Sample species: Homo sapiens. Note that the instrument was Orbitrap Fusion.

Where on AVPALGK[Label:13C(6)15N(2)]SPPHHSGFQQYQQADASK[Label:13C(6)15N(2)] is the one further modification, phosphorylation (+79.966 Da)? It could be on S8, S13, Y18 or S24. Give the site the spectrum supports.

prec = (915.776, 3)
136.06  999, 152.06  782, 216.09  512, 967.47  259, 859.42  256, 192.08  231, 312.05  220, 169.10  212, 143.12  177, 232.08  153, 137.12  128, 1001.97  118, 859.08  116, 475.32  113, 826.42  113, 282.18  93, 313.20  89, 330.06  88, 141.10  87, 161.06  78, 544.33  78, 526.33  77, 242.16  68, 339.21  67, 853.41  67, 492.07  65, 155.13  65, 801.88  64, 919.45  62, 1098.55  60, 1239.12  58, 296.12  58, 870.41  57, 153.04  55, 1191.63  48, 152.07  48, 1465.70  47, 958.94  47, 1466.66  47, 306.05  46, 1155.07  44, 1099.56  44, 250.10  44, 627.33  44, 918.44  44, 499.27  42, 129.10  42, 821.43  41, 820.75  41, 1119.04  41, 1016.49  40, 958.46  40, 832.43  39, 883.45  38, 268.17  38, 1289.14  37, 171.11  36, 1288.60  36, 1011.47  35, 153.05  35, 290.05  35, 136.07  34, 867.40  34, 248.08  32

AVPALGK[Label:13C(6)15N(2)]S[Phospho]PPHHSGFQQYQQADASK[Label:13C(6)15N(2)], modified at S8. What is seen for y14++ at 801.88, y15++ at 870.41 and y17++ at 967.47 fits S8 and does not fit S13. The fragment evidence, y14++ at 801.88, y15++ at 870.41 and y17++ at 967.47, agrees with S8 but not with Y18. Agreement with y2 at 242.16, y3 at 313.20 and y17++ at 967.47 is found for S8 but not for S24.

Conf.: 0.99
Marked peaks: 155.13: y1, 242.16: y2, 313.20: y3, 499.27: y5, 627.33: y6, 918.44: y8, 1465.70: y13, 801.88: y14++, 870.41: y15++, 967.47: y17++, 1119.04: y19++, 859.08: y23+++, 171.11: b2, 268.17: b3, 339.21: b4, 137.12: y1-H2O, 958.46: y17-H2O++, 958.94: y17-NH3++, 1001.97: y18-H3PO4++, 1098.55: y20-H3PO4++, 1155.07: y21-H3PO4++, 1239.12: y23-H3PO4++, 143.12: a2, 282.18: int(PAL), 475.32: int(PALGK[Label:13C(6)15N(2)]), 136.07: imm(Y), 859.42: y23+++ 13C